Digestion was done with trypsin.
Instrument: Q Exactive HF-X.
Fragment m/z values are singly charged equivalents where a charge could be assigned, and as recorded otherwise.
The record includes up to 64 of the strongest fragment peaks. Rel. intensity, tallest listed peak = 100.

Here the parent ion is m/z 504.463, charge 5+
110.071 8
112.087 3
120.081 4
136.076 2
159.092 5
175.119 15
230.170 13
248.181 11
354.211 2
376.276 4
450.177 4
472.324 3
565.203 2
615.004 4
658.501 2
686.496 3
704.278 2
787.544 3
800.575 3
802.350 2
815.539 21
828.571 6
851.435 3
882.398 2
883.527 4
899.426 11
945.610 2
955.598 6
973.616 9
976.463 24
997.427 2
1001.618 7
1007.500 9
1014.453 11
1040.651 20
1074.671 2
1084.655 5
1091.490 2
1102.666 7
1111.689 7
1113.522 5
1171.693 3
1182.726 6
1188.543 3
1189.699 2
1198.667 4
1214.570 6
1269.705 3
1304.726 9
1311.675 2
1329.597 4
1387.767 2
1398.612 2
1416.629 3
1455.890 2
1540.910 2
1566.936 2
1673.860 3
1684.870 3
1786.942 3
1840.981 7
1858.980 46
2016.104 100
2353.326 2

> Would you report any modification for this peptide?
Yes, the peptide has a TMT 6/10/11-plex tag on the N-terminus and a TMT 6/10/11-plex tag on K1.

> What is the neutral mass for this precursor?
2517.279 Da, obtained as 5 × (m/z − 1.00728).

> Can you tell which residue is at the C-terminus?
Arginine [R].

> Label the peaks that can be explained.
y(1) (175.119); y(7) (899.426); y(8) (1014.453); y(9) (1113.522); y(10) (1214.570); y(11) (1329.597); y(12) (1416.629); b(2) (686.496); b(3) (815.539); b(4) (1001.618); b(5) (1102.666); b(6) (1189.699); b(7) (1304.726); y(7)-NH3 (882.398); y(8)-NH3 (997.427); y(12)-H2O (1398.612); b(5)-H2O (1084.655); b(6)-H2O (1171.693); b(8)-H2O (1387.767); a(2) (658.501); a(3) (787.544); a(5) (1074.671); immonium H (110.071); immonium R-NH3 (112.087); immonium W (159.092); cleaved tag (230.170)

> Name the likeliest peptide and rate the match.
(tmt)-K(tmt)VEWTSDTVDNEHMGRR [secure, 99%]

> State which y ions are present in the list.
y1, y7, y8, y9, y10, y11 and y12.

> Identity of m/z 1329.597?
The peak at m/z 1329.597 comes from y(11), that is, the last 11 residues (DTVDNEHMGRR), charge 1+.